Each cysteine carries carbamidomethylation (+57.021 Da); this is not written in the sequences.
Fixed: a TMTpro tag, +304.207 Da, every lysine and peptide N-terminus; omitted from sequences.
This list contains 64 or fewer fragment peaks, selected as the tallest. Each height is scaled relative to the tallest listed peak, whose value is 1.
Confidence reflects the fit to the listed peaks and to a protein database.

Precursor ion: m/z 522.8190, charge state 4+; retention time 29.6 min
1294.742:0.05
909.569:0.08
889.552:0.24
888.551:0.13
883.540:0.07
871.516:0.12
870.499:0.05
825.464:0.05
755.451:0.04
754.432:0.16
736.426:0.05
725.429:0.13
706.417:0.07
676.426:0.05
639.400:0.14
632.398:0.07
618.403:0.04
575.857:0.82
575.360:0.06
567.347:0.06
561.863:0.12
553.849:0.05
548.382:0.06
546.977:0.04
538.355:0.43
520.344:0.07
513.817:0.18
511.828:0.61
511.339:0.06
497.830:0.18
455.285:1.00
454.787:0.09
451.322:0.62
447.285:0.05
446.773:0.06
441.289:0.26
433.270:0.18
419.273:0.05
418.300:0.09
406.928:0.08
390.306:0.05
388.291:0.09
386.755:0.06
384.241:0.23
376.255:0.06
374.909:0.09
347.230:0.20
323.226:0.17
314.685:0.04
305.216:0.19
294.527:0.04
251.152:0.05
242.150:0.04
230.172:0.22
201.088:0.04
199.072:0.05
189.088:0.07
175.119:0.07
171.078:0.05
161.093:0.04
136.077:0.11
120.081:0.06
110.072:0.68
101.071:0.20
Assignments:
455.29 b5²⁺
575.86 b7²⁺
110.07 immonium H
451.32 y1
511.83 b6²⁺
538.36 y2
384.24 b7³⁺
101.07 immonium Q
305.22 tag ion
754.43 y4
639.40 y3
725.43 b10²⁺
909.57 b5
189.09 int. TS
520.34 y2-H2O
632.40 b8²⁺
386.76 b4²⁺
446.77 b5-NH3²⁺
567.35 b7-NH3²⁺
171.08 int. TS-H2O
251.15 int. HI
736.43 y4-H2O
825.46 y5
161.09 int. TS-CO
242.15 int. IQ
Best hit: RLPTHIQLADTSK
Est. probability: 0.99
Chemical formula: C80[13C]14H160N22[15N]4O26 | Matched intensity: 62% | Bond coverage: 9 of 12 | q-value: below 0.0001 | Taxon: Mus musculus | Neutral mass: 2087.247 Da

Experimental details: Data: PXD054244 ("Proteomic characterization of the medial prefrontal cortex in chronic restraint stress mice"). The origin of the sample is Mus musculus. The sample: material: medial prefrontal cortex. Peptides were generated by digestion with trypsin. The instrument in this experiment was Orbitrap Fusion Lumos.